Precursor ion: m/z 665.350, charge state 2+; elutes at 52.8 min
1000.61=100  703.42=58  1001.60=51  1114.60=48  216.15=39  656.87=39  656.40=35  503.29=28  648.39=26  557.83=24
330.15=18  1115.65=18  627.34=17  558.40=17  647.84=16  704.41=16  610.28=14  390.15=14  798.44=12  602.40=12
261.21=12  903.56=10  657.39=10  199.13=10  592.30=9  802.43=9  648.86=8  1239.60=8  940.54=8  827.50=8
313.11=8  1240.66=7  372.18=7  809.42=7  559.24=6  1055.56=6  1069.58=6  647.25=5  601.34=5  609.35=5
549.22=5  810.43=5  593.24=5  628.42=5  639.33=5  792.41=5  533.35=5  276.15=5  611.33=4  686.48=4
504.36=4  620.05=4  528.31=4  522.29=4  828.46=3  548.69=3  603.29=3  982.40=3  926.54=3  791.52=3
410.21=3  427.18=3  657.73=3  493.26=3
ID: TNNPTVTVLENK
Certainty: 99%
Molecular formula: C56H96N16O21
Calculated mass: 1328.6936 Da
Intensity explained: 72%
Measured neutral mass: 1328.685 Da
Stretches of unproven order: T1-N2, N11-K12
Peak labels: 1000.61 (y9) | 703.42 (y6) | 1001.60 (y9 isotope) | 1114.60 (y10) | 216.15 (b2) | 656.40 (precursor-H2O^2+) | 503.29 (y4) | 557.83 (y10^2+) | 330.15 (b3) | 1115.65 (y10 isotope) | 627.34 (b6) | 704.41 (y6 isotope) | 610.28 (b6-NH3) | 390.15 (y3) | 602.40 (y5) | 261.21 (y2) | 903.56 (y8) | 199.13 (b2-NH3) | 802.43 (y7) | 940.54 (b9) | 827.50 (b8) | 313.11 (b3-NH3) | 372.18 (y3-H2O) | 809.42 (b8-H2O) | 1069.58 (b10) | 609.35 (b6-H2O) | 628.42 (b6 isotope) | 611.33 (b6-NH3 isotope) | 686.48 (y6-NH3) | 504.36 (y4 isotope) | 528.31 (b5) | 828.46 (b8 isotope) | 603.29 (y5 isotope) | 410.21 (b4-NH3) | 427.18 (b4)

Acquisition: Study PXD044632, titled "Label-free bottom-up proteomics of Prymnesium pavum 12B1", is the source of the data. Species of origin: Prymnesium parvum. The sample: strain: 12B1; material: lyophilized cell pellet; extract: tryptic peptides (urea/SDS lysate). Protease used: trypsin. Fragment spectra were generated by CID and measured on Orbitrap Fusion. Fragment m/z values are accurate only to about 0.5.